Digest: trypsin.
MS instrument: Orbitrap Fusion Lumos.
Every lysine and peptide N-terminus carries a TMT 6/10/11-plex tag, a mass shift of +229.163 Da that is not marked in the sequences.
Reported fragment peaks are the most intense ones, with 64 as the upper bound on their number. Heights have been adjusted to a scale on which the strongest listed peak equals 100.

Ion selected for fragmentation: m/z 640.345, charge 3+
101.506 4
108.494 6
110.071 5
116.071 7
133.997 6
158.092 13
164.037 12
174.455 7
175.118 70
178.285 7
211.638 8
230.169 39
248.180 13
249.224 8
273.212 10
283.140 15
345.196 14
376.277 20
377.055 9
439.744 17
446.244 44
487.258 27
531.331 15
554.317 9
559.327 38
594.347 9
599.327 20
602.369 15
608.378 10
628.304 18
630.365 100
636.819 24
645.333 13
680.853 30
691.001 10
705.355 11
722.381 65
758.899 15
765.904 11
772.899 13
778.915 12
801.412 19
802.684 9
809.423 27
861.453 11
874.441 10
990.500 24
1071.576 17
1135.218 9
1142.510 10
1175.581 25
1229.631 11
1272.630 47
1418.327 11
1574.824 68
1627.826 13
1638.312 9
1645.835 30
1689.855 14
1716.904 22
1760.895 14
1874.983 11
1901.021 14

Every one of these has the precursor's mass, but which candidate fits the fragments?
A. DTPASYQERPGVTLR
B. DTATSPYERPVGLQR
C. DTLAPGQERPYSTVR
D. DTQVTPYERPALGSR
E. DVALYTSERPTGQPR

C, i.e. DTLAPGQERPYSTVR. For the b and y ions, the match counts are 5 for A, 5 for B, 13 for C, 4 for D and 3 for E.

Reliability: firm, 99%
Peak labels:
| m/z | ion |
|---|---|
| 158.092 | y(1)-NH3 |
| 175.118 | y(1) |
| 230.169 | tag ion |
| 283.140 | internal PGQ |
| 345.196 | b(1) |
| 439.744 | y(7)++ |
| 446.244 | b(2) |
| 531.331 | a(3) |
| 559.327 | b(3) |
| 599.327 | b(9)++ |
| 602.369 | a(4) |
| 630.365 | b(4) |
| 636.819 | y(11)-NH3++ |
| 645.333 | y(11)++ |
| 680.853 | y(12)++ |
| 705.355 | y(6)-NH3 |
| 722.381 | y(6) |
| 772.899 | b(12)++ |
| 778.915 | y(14)-H2O++ |
| 861.453 | y(7)-NH3 |
| 990.500 | y(8)-NH3 |
| 1175.581 | y(10)-NH3 |
| 1272.630 | y(11)-NH3 |
| 1574.824 | y(14) |
| 1627.826 | b(13)-H2O |
| 1645.835 | b(13) |